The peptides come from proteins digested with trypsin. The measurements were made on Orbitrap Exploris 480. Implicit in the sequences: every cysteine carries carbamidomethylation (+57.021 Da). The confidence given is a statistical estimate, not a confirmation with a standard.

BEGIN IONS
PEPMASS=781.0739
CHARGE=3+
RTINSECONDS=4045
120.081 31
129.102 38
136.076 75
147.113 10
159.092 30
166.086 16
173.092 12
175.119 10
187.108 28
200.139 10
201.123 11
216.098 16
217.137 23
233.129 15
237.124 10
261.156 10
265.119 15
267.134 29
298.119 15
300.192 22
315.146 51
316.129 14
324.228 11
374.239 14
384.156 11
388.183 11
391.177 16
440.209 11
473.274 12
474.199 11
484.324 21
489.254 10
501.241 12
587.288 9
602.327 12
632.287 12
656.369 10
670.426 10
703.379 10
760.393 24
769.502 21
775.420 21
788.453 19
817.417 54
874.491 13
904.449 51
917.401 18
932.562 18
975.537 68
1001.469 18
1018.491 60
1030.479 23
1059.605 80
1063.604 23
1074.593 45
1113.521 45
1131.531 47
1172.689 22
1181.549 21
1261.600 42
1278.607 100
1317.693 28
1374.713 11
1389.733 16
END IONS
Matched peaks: imm. F (120.081), imm. Y (136.076), y1 (175.119), b2 (200.139), int(GGT) (216.098), int(PII) (324.228), y10-17^2+ (501.241), y5 (602.327), b6 (670.426), y6 (703.379), y7 (760.393), b7 (769.502), y8 (817.417), y9 (904.449), b8 (932.562), y10-17 (1001.469), y10 (1018.491), b9 (1063.604), y11 (1181.549), y12 (1278.607)
Candidate sequences:
#1 AKFPIIVYMPYNSGGTELANR: 0.99
PTMs: none; Molecular formula: C107H165N27O30S; Monoisotopic mass: 2340.1936 Da; Precursor error: +2.7 ppm; Backbone bonds with an ion: 13 of 20; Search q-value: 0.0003; Neutral mass: 2340.200 Da; Order not shown by the fragments: A1-K2, F3-I6, E17-N20